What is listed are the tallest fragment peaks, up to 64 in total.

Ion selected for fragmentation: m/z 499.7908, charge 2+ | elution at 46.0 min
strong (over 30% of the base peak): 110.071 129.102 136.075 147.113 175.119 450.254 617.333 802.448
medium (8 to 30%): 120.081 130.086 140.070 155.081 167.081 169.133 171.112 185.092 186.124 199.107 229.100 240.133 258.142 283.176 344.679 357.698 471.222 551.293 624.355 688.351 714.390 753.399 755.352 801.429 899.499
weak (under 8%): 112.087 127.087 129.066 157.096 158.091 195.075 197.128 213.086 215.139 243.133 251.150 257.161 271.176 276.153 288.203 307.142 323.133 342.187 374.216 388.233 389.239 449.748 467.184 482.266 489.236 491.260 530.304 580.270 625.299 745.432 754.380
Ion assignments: 147.113 [y1 +K], 276.153 [y2 +E], 389.239 [y3 +I], 617.333 [y5 +PM], 745.432 [y6 +K], 802.448 [y7 +G], 899.499 [y8 +P], 450.254 [y8 2+], 197.128 [b2 +VP], 129.102 [y1-H2O], 130.086 [y1-NH3], 258.142 [y2-H2O], 169.133 [a2], 283.176 [PGK internal], 342.187 [PMI internal], 624.355 [PGKPMI internal]
Ranking:
- VPGKPMIEK (confident)
Formula: C45H79N11O12S; Calculated monoisotopic mass: 997.5630 Da; Matched intensity: 47%; Bonds covered: 7 of 8; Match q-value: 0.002; Source protein: Transport and Golgi organization protein 1 homolog (Mia3, Q8BI84); Position in protein: 344-352; Taxon: Mus musculus; Order taken from the database: P5-M6

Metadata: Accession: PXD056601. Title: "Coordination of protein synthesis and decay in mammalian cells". Species of origin: Mus musculus. Digestion protease: trypsin. Fragmentation: HCD; instrument: Orbitrap Exploris 480.